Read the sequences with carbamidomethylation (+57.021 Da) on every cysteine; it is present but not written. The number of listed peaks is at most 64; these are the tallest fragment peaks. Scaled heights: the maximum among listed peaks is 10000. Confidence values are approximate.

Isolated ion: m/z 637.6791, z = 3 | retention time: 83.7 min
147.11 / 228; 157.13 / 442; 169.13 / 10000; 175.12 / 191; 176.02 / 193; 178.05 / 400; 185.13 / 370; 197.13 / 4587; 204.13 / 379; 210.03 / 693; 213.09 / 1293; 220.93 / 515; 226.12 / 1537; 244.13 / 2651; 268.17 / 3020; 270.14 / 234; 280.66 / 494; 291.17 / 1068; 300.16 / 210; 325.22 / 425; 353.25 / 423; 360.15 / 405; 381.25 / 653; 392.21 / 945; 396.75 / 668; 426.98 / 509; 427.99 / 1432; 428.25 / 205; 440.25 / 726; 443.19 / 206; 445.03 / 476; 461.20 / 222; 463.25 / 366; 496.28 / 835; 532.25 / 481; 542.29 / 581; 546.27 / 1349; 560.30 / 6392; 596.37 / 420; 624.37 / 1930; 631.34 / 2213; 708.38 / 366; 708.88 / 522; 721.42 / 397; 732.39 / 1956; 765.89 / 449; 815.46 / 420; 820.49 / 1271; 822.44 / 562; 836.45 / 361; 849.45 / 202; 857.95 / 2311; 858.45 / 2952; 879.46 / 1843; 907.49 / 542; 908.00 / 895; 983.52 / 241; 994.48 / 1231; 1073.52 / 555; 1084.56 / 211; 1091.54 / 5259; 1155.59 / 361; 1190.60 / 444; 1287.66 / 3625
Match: PVAIDKPVPDFTAPATSGK 99%
PTMs: none; Chemical formula: C87H139N21O27; Theoretical neutral mass: 1910.0149 Da; Backbone bonds with an ion: 18 of 18; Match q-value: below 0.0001; Neutral mass: 1910.015 Da
Marked peaks:
147.11 / 228 <y1>; 157.13 / 442 <int. AI-CO>; 169.13 / 10000 <a2>; 175.12 / 191 <unassigned>; 176.02 / 193 <unassigned>; 178.05 / 400 <unassigned>; 185.13 / 370 <int. AI>; 197.13 / 4587 <b2>; 204.13 / 379 <y2>; 210.03 / 693 <unassigned>; 213.09 / 1293 <int. PD>; 220.93 / 515 <unassigned>; 226.12 / 1537 <unassigned>; 244.13 / 2651 <int. DK>; 268.17 / 3020 <b3>; 270.14 / 234 <int. TAP>; 280.66 / 494 <y6++>; 291.17 / 1068 <y3>; 300.16 / 210 <int. AID>; 325.22 / 425 <int. KPV>; 353.25 / 423 <a4>; 360.15 / 405 <int. PDF>; 381.25 / 653 <b4>; 392.21 / 945 <y4>; 396.75 / 668 <unassigned>; 426.98 / 509 <unassigned>; 427.99 / 1432 <unassigned>; 428.25 / 205 <int. AIDK>; 440.25 / 726 <int. DKPV>; 443.19 / 206 <unassigned>; 445.03 / 476 <unassigned>; 461.20 / 222 <int. PDFT>; 463.25 / 366 <y5>; 496.28 / 835 <b5>; 532.25 / 481 <unassigned>; 542.29 / 581 <y6-H2O>; 546.27 / 1349 <y11++>; 560.30 / 6392 <y6>; 596.37 / 420 <a6>; 624.37 / 1930 <b6>; 631.34 / 2213 <y7>; 708.38 / 366 <y14++>; 708.88 / 522 <y14++ isotope>; 721.42 / 397 <b7>; 732.39 / 1956 <y8>; 765.89 / 449 <y15++>; 815.46 / 420 <unassigned>; 820.49 / 1271 <b8>; 822.44 / 562 <unassigned>; 836.45 / 361 <unassigned>; 849.45 / 202 <unassigned>; 857.95 / 2311 <y17++>; 858.45 / 2952 <y17++ isotope>; 879.46 / 1843 <y9>; 907.49 / 542 <y18++>; 908.00 / 895 <y18++ isotope>; 983.52 / 241 <unassigned>; 994.48 / 1231 <y10>; 1073.52 / 555 <y11-H2O>; 1084.56 / 211 <unassigned>; 1091.54 / 5259 <y11>; 1155.59 / 361 <unassigned>; 1190.60 / 444 <y12>; 1287.66 / 3625 <y13>

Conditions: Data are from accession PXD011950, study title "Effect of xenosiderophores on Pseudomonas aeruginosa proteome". Biological source: Pseudomonas aeruginosa PAO1. Protease: trypsin. Acquired on Q Exactive.